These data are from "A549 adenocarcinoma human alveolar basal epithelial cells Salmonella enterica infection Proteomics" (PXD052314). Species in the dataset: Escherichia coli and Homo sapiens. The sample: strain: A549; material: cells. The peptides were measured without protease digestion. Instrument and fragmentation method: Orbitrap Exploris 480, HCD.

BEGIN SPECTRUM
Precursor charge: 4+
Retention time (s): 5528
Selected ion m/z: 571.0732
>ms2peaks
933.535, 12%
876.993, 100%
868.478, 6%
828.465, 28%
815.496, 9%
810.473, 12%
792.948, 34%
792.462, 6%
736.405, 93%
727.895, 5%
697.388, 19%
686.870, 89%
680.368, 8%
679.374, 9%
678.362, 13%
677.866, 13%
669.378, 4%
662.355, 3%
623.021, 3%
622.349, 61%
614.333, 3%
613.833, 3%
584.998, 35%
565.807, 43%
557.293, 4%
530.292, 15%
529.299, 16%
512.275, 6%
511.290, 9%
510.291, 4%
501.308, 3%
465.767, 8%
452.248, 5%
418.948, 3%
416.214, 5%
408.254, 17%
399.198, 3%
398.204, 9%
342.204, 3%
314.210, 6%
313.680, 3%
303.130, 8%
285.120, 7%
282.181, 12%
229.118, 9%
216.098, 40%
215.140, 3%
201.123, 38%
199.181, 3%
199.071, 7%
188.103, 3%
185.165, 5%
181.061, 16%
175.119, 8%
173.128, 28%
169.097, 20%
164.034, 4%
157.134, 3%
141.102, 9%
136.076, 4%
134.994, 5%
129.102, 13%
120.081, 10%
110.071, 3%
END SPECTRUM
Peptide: SQSLLPAIVELAEDAKWRVR
Assignment confidence: high
Precursor error: +2.0 ppm
Share of listed intensity explained: 90%
Neutral mass: 2280.264 Da
Stretches of unproven order: S1-Q2, A15-V19
Ion assignments:
* 175.119 = y1+
* 815.496 = y6+
* 408.254 = y6++
* 465.767 = y7++
* 530.292 = y8++
* 565.807 = y9++
* 622.349 = y10++
* 686.870 = y11++
* 736.405 = y12++
* 792.948 = y13++
* 828.465 = y14++
* 876.993 = y15++
* 584.998 = y15+++
* 933.535 = y16++
* 216.098 = b2+
* 303.130 = b3+
* 416.214 = b4+
* 529.299 = b5+
* 697.388 = b7+
* 810.473 = b8+
* 557.293 = y9-NH3++
* 613.833 = y10-NH3++
* 677.866 = y11-H2O++
* 678.362 = y11-NH3++
* 727.895 = y12-NH3++
* 868.478 = y15-NH3++
* 199.071 = b2-NH3+
* 285.120 = b3-H2O+
* 398.204 = b4-H2O+
* 511.290 = b5-H2O+
* 512.275 = b5-NH3+
* 679.374 = b7-H2O+
* 680.368 = b7-NH3+
* 792.462 = b8-H2O+
* 188.103 = a2+
* 141.102 = internal PA-CO
* 169.097 = internal PA
* 173.128 = internal SL-CO
* 201.123 = internal SL
* 229.118 = internal VE
* 282.181 = internal LPA
* 314.210 = internal SLL
* 342.204 = internal IVE
* 510.291 = internal PAIVE
* 614.333 = y10-NH3++ isotope